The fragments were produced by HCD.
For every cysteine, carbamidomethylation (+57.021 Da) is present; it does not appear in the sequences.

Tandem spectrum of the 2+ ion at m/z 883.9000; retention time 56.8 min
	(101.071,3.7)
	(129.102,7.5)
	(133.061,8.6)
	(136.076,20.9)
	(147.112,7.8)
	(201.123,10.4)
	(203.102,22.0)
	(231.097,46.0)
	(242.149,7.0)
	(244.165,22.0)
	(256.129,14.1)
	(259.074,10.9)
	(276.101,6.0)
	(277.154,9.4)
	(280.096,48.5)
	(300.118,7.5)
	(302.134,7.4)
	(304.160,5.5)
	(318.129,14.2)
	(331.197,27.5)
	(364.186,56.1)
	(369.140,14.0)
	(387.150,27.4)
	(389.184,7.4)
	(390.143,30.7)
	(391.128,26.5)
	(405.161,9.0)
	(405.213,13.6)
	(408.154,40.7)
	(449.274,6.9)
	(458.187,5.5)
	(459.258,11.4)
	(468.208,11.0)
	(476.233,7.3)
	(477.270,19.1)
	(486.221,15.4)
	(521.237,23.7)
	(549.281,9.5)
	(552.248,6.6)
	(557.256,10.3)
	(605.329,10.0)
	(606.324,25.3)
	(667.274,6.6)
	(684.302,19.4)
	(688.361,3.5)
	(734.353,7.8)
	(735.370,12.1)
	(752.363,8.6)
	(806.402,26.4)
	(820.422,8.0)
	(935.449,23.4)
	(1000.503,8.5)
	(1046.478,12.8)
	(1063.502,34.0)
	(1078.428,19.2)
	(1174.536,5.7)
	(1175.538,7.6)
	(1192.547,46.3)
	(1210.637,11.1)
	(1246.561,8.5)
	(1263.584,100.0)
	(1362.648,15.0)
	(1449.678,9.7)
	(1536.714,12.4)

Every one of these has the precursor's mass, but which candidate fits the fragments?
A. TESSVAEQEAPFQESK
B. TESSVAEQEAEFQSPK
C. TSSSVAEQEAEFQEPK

B = TESSVAEQEAEFQSPK. Tally of matched b and y ions: 13 for A, 17 for B and 2 for C.

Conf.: 0.90
Peak identities:
  147.112 y1 +K
  244.165 y2 +P
  331.197 y3 +S
  459.258 y4 +Q
  606.324 y5 +F
  735.370 y6 +E
  806.402 y7 +A
  935.449 y8 +E
  1063.502 y9 +Q
  1192.547 y10 +E
  1263.584 y11 +A
  1362.648 y12 +V
  1449.678 y13 +S
  1536.714 y14 +S
  231.097 b2 +TE
  318.129 b3 +S
  405.161 b4 +S
  129.102 y1-H2O
  1046.478 y9-NH3
  1174.536 y10-H2O
  1246.561 y11-NH3
  300.118 b3-H2O
  387.150 b4-H2O
  486.221 b5-H2O
  557.256 b6-H2O
  203.102 a2
  458.187 internal AEQE
  101.071 imm(Q)
  1175.538 y10-H2O 13C